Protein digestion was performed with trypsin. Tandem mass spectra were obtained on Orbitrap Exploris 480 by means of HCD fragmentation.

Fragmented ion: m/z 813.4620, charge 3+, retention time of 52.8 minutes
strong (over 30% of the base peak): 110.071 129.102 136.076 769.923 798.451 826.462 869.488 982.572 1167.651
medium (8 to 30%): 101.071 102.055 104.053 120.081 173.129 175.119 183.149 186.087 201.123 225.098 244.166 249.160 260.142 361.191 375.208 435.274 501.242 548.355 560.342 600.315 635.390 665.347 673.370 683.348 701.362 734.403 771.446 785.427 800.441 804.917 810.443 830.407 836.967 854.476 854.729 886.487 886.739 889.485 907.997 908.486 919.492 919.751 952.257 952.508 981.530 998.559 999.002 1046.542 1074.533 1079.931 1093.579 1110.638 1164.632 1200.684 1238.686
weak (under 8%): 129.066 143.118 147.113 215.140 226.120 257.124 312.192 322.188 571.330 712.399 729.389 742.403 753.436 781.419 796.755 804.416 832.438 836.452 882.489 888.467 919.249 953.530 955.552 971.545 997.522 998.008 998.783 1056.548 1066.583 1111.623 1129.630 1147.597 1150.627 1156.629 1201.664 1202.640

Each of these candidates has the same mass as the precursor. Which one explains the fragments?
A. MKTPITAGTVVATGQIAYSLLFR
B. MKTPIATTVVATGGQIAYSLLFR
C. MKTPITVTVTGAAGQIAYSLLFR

C

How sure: 90%
Labelled peaks:
mz,ion
175.119,y1
322.188,y2
435.274,y3
548.355,y4
635.390,y5
798.451,y6
869.488,y7
982.572,y8
1110.638,y9
1167.651,y10
1238.686,y11
734.403,y14^2
260.142,b2
361.191,b3
571.330,b5
771.446,b7
1129.630,b11
1200.684,b12
785.427,b16^2
781.419,y6-17
1150.627,y10-17
753.436,b7-18
854.476,b8-18
1111.623,b11-18
257.124,AGQ internal
312.192,TPI internal
101.071,Q immonium
104.053,M immonium
120.081,F immonium
136.076,Y immonium